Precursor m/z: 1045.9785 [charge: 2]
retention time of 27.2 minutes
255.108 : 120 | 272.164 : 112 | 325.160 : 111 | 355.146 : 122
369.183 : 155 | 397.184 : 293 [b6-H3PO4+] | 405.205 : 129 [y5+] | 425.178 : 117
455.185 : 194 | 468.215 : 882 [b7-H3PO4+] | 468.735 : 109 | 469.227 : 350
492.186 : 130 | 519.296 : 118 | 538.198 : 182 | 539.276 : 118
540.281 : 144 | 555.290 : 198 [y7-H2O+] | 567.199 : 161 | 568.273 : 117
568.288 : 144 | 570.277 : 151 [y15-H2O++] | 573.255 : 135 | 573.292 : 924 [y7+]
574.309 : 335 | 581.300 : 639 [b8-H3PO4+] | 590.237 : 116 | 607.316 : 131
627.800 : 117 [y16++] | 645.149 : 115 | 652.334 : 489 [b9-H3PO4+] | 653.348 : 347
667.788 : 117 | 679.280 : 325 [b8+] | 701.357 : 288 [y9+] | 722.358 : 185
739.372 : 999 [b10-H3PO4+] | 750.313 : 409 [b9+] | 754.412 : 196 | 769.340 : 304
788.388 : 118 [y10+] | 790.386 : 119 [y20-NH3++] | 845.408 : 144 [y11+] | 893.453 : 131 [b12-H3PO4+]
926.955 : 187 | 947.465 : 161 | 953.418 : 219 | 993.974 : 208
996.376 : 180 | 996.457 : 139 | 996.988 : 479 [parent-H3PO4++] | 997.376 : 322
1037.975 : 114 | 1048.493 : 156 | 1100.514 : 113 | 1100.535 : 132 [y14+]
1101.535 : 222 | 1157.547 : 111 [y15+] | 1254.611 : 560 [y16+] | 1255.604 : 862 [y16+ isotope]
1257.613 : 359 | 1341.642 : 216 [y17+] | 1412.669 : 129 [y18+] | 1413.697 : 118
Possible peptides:
- AAS[Phospho]GGAALASPGPGTGSGAPAGSGGK 90%
Modified residues: phosphorylation on S3; Error: -0.3 ppm; Backbone bonds with an ion: 10 of 25; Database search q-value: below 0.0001; Protein match: Ras-interacting protein 1 (RASIP1, Q5U651); Protein positions: 290-315; Taxon: Homo sapiens; Precursor neutral mass: 2089.942 Da; Stretches of unproven order: A1-L8, P13-T15, G18-A19, P20-A21, G22-K26

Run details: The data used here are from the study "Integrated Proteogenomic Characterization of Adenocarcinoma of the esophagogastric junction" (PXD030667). Organism: Homo sapiens. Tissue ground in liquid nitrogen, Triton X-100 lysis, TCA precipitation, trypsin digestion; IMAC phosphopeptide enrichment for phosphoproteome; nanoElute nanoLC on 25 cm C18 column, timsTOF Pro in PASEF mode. The digesting enzyme was trypsin.